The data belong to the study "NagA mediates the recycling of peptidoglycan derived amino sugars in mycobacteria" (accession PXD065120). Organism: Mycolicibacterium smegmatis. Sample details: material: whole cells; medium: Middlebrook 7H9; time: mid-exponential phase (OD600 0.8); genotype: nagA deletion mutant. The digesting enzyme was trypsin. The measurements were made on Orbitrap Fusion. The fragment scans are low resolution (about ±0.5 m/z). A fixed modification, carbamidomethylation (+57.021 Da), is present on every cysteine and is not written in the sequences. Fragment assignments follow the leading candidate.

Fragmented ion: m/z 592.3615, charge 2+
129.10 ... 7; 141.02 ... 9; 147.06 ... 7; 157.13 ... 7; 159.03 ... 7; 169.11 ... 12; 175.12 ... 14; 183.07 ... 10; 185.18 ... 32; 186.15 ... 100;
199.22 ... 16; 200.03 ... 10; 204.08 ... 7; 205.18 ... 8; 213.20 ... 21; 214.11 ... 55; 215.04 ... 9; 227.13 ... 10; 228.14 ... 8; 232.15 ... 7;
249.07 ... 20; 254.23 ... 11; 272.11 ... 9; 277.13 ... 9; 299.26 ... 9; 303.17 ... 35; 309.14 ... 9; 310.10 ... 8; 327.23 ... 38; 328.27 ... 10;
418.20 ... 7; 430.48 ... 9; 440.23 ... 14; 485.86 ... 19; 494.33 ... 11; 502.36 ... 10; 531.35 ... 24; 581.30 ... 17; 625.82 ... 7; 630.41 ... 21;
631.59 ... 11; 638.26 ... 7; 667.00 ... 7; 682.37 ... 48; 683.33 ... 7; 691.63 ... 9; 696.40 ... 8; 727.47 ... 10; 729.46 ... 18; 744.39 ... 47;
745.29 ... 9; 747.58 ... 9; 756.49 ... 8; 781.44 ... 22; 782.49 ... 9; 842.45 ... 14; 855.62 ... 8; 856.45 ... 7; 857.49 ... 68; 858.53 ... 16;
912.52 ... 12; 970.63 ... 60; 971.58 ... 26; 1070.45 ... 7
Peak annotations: y1-H2O (129.10), y1 (147.06), a2 (186.15), b2 (214.11), a3 (299.26), y2 (303.17), b3-H2O (309.14), b3 (327.23), y3 (418.20), b4 (440.23), y8²⁺ (485.86), y4 (531.35), y5 (630.41), y5 isotope (631.59), y6 (744.39), y6 isotope (745.29), y7 (857.49), y7 isotope (858.53), y8 (970.63), y8 isotope (971.58)
Suggested sequence: NVLLNVIDRK
Estimated confidence: 99%
Modifications: none; Formula: C52H94N16O15; Calculated mass: 1182.7085 Da; Explained intensity: 53%; Backbone bonds with an ion: 8 of 9; Source protein: Protein translocase subunit SecA 1 (secA1, P71533); Species: Mycolicibacterium smegmatis; Neutral mass: 1182.708 Da